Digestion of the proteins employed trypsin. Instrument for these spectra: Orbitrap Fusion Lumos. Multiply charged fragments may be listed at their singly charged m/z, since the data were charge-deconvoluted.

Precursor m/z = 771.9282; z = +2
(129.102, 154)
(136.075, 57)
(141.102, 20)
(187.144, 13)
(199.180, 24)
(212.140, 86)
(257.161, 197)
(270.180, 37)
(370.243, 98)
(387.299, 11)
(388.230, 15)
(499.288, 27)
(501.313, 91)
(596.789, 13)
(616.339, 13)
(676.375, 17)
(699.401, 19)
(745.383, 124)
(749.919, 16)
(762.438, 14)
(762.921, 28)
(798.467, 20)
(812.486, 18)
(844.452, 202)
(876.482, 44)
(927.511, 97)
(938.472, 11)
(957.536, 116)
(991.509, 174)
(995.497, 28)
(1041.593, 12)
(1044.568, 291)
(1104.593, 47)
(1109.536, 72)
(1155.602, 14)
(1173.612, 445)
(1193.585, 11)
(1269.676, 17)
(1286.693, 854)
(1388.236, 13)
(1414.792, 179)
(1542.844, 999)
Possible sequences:
1) (cam)-AKLESLVEDLVNR	about even
2) AK(cam)LESLVEDLVNR	about even
Same sequence; the site is what is uncertain.
Explained peaks (top candidate): 257.16 (b2); 370.24 (b3); 388.23 (y3); 499.29 (b4); 501.31 (y4); 616.34 (y5); 699.40 (b6); 745.38 (y6); 762.92 (parent-H2O^2); 798.47 (b7); 844.45 (y7); 927.51 (b8); 957.54 (y8); 1044.57 (y9); 1155.60 (y10-H2O); 1173.61 (y10); 1269.68 (y11-NH3); 1286.69 (y11); 1414.79 (y12); 1542.84 (parent)